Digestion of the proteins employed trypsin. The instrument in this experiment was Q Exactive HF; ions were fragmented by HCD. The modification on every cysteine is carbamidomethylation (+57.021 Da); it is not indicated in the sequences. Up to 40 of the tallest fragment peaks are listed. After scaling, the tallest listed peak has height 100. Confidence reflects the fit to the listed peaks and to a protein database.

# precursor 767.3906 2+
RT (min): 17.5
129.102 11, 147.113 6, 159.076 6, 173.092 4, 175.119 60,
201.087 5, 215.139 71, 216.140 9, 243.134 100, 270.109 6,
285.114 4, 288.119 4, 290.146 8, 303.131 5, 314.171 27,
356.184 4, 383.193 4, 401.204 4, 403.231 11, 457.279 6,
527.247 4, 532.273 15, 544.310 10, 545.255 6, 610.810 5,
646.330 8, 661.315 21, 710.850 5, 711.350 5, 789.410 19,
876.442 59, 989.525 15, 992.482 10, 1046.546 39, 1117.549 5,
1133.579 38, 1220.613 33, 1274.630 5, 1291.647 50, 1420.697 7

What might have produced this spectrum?
IEASSGLSKEEIDR
Conf.: 99%
Competing matches: none

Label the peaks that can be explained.
y_1 175.119, y_2 290.146, y_3 403.231, y_4 532.273, y_5 661.315, y_6 789.410, y_7 876.442, y_8 989.525, y_9 1046.546, y_10 1133.579, y_11 1220.613, y_11++ 610.810, y_12 1291.647, y_12++ 646.330, y_13 1420.697, y_13++ 710.850, b_2 243.134, b_3 314.171, b_4 401.204, b_6 545.255, y_12-NH3 1274.630, b_4-H2O 383.193, b_6-H2O 527.247, a_2 215.139, internal AS 159.076, internal EA-CO 173.092, internal EA 201.087, internal EAS-H2O 270.109, internal EAS 288.119, internal ASSG 303.131, a_2 isotope 216.140, y_13++ isotope 711.350